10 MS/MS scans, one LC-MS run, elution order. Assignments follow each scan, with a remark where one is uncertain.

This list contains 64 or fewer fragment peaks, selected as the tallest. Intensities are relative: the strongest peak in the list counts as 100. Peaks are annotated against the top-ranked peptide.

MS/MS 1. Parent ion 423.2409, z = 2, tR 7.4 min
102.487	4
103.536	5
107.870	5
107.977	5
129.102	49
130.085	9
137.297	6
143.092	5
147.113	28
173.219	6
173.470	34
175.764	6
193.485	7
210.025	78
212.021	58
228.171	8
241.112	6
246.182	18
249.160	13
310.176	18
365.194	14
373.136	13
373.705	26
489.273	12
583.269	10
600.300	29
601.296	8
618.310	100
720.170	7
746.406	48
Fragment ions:
129.102  y(1)-H2O
130.085  y(1)-NH3
147.113  y(1)
228.171  b(2)
246.182  y(2)
365.194  y(6)-NH3++
373.136  internal ENE
373.705  y(6)++
489.273  y(4)
583.269  b(5)-NH3
600.300  b(5)
618.310  y(5)
746.406  y(6)
Possible peptides:
- VKENEVK (90%)
Mods: none
Source protein: 60S ribosomal protein L21 (rpl21b, B6JXL3)

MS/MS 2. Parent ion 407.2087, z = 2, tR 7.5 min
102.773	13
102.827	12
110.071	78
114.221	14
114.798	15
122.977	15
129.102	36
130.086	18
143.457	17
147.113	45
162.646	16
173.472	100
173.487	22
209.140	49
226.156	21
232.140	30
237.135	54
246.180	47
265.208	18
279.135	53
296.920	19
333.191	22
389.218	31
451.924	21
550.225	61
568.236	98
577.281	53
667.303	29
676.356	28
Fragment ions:
110.071  imm(H)
129.102  y(1)-H2O
130.086  y(1)-NH3
147.113  y(1)
209.140  a(2)
237.135  b(2)
246.180  y(2)
550.225  b(5)-H2O
568.236  b(5)
577.281  y(5)
667.303  b(6)
676.356  y(6)
Possible peptides:
- HVDSEVK (65%)
- anything else (35%)

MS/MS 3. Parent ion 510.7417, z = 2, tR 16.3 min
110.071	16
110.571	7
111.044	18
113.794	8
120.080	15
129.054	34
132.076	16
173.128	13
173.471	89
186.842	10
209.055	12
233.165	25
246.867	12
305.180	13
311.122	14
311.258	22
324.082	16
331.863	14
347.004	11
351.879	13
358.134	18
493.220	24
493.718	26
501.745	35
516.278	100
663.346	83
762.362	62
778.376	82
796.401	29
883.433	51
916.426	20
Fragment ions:
120.080  imm(F)
305.180  y(3)
358.134  b(3)
501.745  precursor-H2O++
516.278  y(5)
663.346  y(6)
778.376  y(7)
Possible peptides:
- NQDFPNASK (75%)
- anything else (25%)

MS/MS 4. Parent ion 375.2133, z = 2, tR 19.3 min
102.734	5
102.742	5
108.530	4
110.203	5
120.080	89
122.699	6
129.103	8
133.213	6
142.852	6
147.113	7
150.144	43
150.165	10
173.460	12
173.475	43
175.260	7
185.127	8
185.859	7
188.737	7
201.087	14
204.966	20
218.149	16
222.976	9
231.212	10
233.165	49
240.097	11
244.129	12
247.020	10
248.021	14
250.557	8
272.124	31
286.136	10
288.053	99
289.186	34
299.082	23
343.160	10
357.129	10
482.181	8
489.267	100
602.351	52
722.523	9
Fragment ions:
120.080  imm(F)
129.103  y(1)-H2O
147.113  y(1)
185.127  internal LA
201.087  internal AE
218.149  y(2)
233.165  a(2)
272.124  internal AEA
289.186  y(3)
343.160  internal AEAA
489.267  y(5)
602.351  y(6)
Possible peptides:
- FLAEAAK (80%)
- anything else (20%)

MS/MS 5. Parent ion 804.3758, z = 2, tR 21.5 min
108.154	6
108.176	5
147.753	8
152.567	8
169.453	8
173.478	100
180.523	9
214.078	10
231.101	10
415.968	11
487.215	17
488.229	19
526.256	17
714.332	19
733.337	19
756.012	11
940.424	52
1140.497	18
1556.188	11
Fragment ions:
488.229  y(4)
714.332  y(6)
733.337  y(13)++
940.424  y(8)
1140.497  y(10)
Possible peptides:
- AAPVEAEPEPEPEDK (90%)
Mods: none
Source protein: MSP domain-containing protein (scs2, B6K3I5)

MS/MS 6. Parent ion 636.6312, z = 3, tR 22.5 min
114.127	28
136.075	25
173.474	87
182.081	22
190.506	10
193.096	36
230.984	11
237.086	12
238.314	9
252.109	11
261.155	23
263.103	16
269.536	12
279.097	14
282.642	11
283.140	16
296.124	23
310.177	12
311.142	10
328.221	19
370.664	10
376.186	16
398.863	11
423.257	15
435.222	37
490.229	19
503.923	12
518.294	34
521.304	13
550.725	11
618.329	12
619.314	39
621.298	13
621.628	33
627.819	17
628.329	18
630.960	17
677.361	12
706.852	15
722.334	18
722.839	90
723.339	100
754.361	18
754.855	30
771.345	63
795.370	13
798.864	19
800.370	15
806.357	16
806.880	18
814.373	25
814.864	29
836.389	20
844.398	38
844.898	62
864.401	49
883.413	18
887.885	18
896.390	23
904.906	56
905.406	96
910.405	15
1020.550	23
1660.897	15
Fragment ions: none made
Possible peptides: unassigned

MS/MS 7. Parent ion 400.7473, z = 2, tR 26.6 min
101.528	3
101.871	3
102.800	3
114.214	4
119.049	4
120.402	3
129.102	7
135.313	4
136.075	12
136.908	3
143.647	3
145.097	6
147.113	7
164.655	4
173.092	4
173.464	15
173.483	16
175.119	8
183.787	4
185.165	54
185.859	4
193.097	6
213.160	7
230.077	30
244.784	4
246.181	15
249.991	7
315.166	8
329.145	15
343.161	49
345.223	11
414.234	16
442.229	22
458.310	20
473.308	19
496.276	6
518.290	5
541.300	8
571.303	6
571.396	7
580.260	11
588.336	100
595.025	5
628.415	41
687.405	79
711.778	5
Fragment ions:
129.102  y(1)-H2O
147.113  y(1)
185.165  a(2)
213.160  b(2)
230.077  internal DN
246.181  y(2)
329.145  internal VDN
343.161  internal DNL
414.234  a(4)
442.229  b(4)
473.308  y(4)
571.303  y(5)-NH3
588.336  y(5)
687.405  y(6)
Possible peptides:
- LVDNLVK (95%)
Mods: none
Source protein: Hsp70-like protein (ssc1, B6JYF3)

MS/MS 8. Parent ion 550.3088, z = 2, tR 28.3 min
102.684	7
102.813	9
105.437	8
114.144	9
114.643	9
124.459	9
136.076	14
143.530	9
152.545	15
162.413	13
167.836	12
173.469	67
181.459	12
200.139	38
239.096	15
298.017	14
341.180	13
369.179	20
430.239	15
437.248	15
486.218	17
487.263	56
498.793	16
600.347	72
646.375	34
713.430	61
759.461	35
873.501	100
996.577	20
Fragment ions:
369.179  b(4)-H2O
430.239  y(4)
487.263  y(5)
600.347  y(6)
713.430  y(7)
Possible peptides:
- EASVIIGTPGR (90%)
Mods: none
Source protein: RNA helicase (dbp3, B6K5V5)

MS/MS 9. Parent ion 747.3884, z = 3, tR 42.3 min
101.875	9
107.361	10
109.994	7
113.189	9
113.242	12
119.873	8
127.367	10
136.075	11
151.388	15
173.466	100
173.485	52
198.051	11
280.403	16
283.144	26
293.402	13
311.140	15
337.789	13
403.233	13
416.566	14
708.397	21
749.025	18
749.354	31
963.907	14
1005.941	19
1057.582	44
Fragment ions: none made
Possible peptides: no confident match

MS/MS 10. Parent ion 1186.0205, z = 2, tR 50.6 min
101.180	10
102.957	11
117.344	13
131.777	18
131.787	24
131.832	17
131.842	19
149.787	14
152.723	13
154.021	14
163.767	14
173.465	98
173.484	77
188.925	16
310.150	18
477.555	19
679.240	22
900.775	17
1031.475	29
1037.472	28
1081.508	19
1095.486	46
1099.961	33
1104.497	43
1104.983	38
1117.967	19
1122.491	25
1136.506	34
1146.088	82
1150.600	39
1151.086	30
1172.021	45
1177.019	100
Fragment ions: none made
Possible peptides: none found

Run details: Source species: Schizosaccharomyces japonicus. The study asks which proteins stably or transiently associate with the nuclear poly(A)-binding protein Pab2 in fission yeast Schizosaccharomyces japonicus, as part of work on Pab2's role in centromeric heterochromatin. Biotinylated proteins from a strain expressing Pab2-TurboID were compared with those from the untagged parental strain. Experimental condition: material: vegetative cells; genotype: parental strain (untagged); treatment: no bait (parental control); extract: streptavidin enrichment of biotinylated proteins. Cleavage enzyme: trypsin. Peptides were fragmented with HCD and the spectra were recorded on Orbitrap Fusion.